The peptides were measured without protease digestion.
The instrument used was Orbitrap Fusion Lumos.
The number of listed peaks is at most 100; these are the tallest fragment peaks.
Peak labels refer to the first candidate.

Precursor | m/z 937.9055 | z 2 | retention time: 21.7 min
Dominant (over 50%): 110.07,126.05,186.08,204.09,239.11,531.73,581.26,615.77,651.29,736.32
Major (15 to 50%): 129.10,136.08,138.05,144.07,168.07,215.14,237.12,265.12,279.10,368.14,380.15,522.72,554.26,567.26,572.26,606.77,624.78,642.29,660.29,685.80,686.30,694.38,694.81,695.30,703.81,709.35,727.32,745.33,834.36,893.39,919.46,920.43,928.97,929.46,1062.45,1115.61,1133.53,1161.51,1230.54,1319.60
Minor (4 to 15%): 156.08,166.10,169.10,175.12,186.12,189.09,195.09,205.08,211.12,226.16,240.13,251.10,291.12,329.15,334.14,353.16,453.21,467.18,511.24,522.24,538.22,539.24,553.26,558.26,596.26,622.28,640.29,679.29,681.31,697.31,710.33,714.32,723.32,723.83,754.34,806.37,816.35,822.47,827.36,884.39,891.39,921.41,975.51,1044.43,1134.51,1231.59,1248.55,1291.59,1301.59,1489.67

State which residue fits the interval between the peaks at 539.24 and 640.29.
A gap of 101.05 fits threonine (T), residue mass 101.05.

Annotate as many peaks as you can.
| m/z | ion |
|---|---|
| 205.08 | y2 |
| 368.14 | y3 |
| 239.11 | b2 |
| 353.16 | b3 |
| 539.24 | b4 |
| 640.29 | b5 |
| 697.31 | b6 |
| 834.36 | b7 |
| 891.39 | b8 |
| 1062.45 | b10 |
| 531.73 | b10²⁺ |
| 1161.51 | b11 |
| 581.26 | b11²⁺ |
| 1248.55 | b12 |
| 624.78 | b12²⁺ |
| 1319.60 | b13 |
| 660.29 | b13²⁺ |
| 703.81 | b14²⁺ |
| 754.34 | b15²⁺ |
| 893.39 | b17²⁺ |
| 538.22 | y5-H2O |
| 622.28 | b5-H2O |
| 679.29 | b6-H2O |
| 816.35 | b7-H2O |
| 1044.43 | b10-H2O |
| 522.72 | b10-H2O²⁺ |
| 572.26 | b11-H2O²⁺ |
| 1230.54 | b12-H2O |
| 615.77 | b12-H2O²⁺ |
| 1301.59 | b13-H2O |
| 651.29 | b13-H2O²⁺ |
| 694.81 | b14-H2O²⁺ |
| 695.30 | b14-NH3²⁺ |
| 1489.67 | b15-H2O |
| 745.33 | b15-H2O²⁺ |
| 827.36 | b16-NH3²⁺ |
| 884.39 | b17-H2O²⁺ |
| 211.12 | a2 |
| 511.24 | a4 |
| 806.37 | a7 |
| 1133.53 | a11 |
| 1291.59 | a13 |
| 189.09 | internal-ST |
| 195.09 | internal-GH |
| 237.12 | internal-TY-CO |
| 251.10 | internal-YD-CO |
| 265.12 | internal-TY |
| 279.10 | internal-YD |
| 380.15 | internal-TYD |
| 467.18 | internal-STYD |
| 110.07 | immonium H |
| 136.08 | immonium Y |

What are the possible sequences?
- HTNWTGHGGNVSASTYDA 99%

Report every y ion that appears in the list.
y2 and y3.

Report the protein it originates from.
6-phosphogluconate dehydrogenase, decarboxylating (LOC113467780, A0A3Q0IUS3), residues 127 to 144.

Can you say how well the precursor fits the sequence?
Calculated m/z 937.9063 implies an error of -0.8 ppm.

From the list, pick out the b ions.
b2, b3, b4, b5, b6, b7, b8, b10, b11, b12, b13, b14, b15 and b17.